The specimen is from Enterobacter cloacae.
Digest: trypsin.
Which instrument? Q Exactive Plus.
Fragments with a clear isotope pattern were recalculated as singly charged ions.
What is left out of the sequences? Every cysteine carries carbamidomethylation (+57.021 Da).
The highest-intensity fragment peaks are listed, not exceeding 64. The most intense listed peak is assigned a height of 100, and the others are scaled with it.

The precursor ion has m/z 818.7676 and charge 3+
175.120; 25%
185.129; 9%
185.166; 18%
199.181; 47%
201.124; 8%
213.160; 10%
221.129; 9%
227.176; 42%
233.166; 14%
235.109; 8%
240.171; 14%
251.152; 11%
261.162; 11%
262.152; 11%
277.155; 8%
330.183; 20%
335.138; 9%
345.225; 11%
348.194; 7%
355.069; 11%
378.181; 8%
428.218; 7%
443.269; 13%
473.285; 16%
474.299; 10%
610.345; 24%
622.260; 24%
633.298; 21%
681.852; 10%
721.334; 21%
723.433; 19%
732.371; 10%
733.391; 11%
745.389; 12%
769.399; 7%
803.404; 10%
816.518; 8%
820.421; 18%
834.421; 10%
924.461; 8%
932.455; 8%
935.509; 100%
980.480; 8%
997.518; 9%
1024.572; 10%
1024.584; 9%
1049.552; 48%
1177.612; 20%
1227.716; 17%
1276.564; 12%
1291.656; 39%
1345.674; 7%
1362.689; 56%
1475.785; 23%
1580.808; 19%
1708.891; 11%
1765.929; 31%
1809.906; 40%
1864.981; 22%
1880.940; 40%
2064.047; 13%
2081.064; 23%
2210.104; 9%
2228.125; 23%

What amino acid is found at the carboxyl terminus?
It is arginine (R).

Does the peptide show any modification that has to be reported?
None.

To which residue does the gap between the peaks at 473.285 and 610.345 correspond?
gap=137.060; residue=histidine (H); residue mass=137.059

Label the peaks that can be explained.
175.120 -> y1, 345.225 -> y3, 473.285 -> y4, 610.345 -> y5, 723.433 -> y6, 935.509 -> y8, 1049.552 -> y9, 1177.612 -> y10, 1291.656 -> y11, 1362.689 -> y12, 681.852 -> y12++, 1475.785 -> y13, 1809.906 -> y16, 1880.940 -> y17, 997.518 -> y18++, 2081.064 -> y19, 2228.125 -> y20, 227.176 -> b2, 1345.674 -> y12-NH3, 932.455 -> y17-NH3++, 2064.047 -> y19-NH3, 2210.104 -> y20-H2O, 443.269 -> b4-H2O, 199.181 -> a2, 185.129 -> int. LA, 201.124 -> int. SL, 233.166 -> int. LF-CO, 235.109 -> int. FS, 251.152 -> int. LH, 261.162 -> int. LF, 277.155 -> int. YL, 330.183 -> int. LFS-H2O, 335.138 -> int. GNY, 348.194 -> int. LFS

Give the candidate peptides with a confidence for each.
ILFSLAGNYLANQNPDLHQAVR (99%)

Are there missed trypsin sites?
The peptide contains none.

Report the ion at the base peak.
That peak, m/z 935.509, is y8: the last 8 residues (PDLHQAVR), charge 1+.

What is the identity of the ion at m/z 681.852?
For m/z 681.852, the assignment is y12++: the last 12 residues (ANQNPDLHQAVR), charge 2+.